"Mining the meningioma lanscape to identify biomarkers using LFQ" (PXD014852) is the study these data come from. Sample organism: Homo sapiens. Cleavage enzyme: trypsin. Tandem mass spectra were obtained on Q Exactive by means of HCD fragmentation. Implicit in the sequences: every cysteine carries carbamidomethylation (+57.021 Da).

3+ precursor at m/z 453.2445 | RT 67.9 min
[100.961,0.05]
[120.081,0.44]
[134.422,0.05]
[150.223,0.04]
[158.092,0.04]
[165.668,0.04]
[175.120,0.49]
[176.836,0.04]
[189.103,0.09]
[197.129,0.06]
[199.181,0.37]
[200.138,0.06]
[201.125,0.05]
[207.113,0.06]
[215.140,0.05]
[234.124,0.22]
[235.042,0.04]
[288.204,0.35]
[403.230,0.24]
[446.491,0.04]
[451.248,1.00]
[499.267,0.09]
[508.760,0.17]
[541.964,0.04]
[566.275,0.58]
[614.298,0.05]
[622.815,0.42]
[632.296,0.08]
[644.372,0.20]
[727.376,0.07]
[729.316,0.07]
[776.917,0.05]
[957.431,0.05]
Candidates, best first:
#1 LLDDLRNDLDR [good]
Chemical formula: C56H96N18O21; Calculated mass: 1356.6997 Da; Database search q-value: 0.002; Precursor neutral mass: 1356.712 Da; Specificity: one end was not made by the enzyme; Residues the ladder does not order: L5-R6, N7-D8, L9-D10
Matched peaks:
[100.961,0.05] = none
[120.081,0.44] = none
[134.422,0.05] = none
[150.223,0.04] = none
[158.092,0.04] = y1-NH3
[165.668,0.04] = none
[175.120,0.49] = y1
[176.836,0.04] = none
[189.103,0.09] = none
[197.129,0.06] = none
[199.181,0.37] = a2
[200.138,0.06] = none
[201.125,0.05] = none
[207.113,0.06] = none
[215.140,0.05] = none
[234.124,0.22] = none
[235.042,0.04] = none
[288.204,0.35] = none
[403.230,0.24] = y3
[446.491,0.04] = none
[451.248,1.00] = y7^2
[499.267,0.09] = none
[508.760,0.17] = y8^2
[541.964,0.04] = none
[566.275,0.58] = y9^2
[614.298,0.05] = y5-H2O
[622.815,0.42] = y10^2
[632.296,0.08] = y5
[644.372,0.20] = none
[727.376,0.07] = none
[729.316,0.07] = none
[776.917,0.05] = none
[957.431,0.05] = none